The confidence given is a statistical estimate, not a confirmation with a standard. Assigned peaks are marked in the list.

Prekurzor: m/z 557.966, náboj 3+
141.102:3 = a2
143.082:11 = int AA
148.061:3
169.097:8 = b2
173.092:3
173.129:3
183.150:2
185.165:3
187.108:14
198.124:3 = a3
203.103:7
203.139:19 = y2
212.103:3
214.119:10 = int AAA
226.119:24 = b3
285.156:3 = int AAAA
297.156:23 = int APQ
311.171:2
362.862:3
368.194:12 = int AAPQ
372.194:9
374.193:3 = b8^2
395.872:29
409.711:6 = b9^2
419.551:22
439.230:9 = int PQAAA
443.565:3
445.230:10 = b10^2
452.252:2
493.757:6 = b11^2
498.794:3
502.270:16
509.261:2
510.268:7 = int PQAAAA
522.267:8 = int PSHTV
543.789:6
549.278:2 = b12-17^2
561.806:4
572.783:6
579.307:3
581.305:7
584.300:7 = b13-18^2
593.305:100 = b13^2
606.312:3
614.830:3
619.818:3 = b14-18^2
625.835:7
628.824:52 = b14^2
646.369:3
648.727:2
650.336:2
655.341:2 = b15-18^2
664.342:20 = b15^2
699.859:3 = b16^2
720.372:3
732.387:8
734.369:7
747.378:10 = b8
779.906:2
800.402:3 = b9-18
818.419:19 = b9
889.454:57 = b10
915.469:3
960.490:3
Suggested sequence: APGPSHTVAAPQAAAAAAL (99%)
Modified residues: none; Molecular formula: C73H118N22O23; Calculated mass: 1670.8740 Da; Matched intensity: 69%; Bond coverage: 11 of 18; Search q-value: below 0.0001; Order taken from the database: A1-P2, P4-V8, Q12-A13, A18-L19

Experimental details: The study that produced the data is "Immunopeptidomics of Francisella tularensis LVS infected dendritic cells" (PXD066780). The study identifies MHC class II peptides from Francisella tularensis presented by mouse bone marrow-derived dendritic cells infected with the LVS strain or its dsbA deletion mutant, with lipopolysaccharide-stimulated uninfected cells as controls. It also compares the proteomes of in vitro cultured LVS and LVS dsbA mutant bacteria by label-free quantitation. No digest: the peptides were measured without adding a protease. Acquisition instrument: Q Exactive.